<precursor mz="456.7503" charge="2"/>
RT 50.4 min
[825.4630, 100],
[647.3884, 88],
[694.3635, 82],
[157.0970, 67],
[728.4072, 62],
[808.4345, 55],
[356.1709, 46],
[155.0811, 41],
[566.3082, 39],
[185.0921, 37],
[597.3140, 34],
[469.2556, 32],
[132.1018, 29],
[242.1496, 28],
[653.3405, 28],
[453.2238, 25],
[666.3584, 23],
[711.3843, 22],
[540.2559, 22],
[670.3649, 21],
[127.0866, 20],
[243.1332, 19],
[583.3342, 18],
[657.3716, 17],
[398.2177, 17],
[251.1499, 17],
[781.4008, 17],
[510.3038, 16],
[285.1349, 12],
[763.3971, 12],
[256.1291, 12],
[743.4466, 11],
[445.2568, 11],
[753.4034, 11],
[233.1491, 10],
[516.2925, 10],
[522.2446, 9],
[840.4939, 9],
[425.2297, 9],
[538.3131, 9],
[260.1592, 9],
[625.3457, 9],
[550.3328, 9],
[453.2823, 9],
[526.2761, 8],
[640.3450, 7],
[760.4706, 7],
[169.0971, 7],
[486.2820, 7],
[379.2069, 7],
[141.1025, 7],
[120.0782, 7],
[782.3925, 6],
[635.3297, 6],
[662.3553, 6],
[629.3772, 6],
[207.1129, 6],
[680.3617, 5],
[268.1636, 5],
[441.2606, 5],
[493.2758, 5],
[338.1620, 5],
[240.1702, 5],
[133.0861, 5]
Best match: SPAFHLQL (prob. 0.99)
Modifications: none
Elemental formula: C43H65N11O11
Theoretical neutral mass: 911.4865 Da
Backbone bonds with an ion: 7 of 7
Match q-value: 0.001
Source protein: Serine palmitoyltransferase 1 (SPTLC1, O15269)
Residues whose order the peaks leave open: none
Fragment matches: 825.4630 -> y7, 694.3635 -> int. PAFHLQ, 157.0970 -> a2, 728.4072 -> y6, 808.4345 -> y7-NH3, 356.1709 -> int. AFH, 566.3082 -> int. PAFHL, 185.0921 -> b2, 469.2556 -> int. AFHL, 132.1018 -> y1, 242.1496 -> y2-H2O, 653.3405 -> b6, 453.2238 -> int. PAFH, 711.3843 -> y6-NH3, 540.2559 -> b5, 243.1332 -> y2-NH3, 657.3716 -> y5, 398.2177 -> int. FHL, 251.1499 -> int. HL, 781.4008 -> b7, 510.3038 -> y4, 285.1349 -> int. FH, 256.1291 -> b3, 753.4034 -> a7, 522.2446 -> b5-H2O, 260.1592 -> y2, 625.3457 -> a6, 526.2761 -> int. FHLQ, 640.3450 -> y5-NH3, 169.0971 -> int. PA, 379.2069 -> int. HLQ, 141.1025 -> int. PA-CO, 635.3297 -> b6-H2O, 493.2758 -> y4-NH3

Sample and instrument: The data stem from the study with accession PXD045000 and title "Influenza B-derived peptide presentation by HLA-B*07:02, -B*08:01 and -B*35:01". Species of origin: Homo sapiens. Experimental condition: strain: C1R.B*07:02; material: B-lymphoblastoid cells; genotype: transfected with HLA-B*07:02; treatment: uninfected; extract: HLA class I peptides immunopurified with W6/32 antibody; fraction: pool 5. Was there a digestion step? No, the peptides were measured without protease treatment. Source instrument: Q Exactive.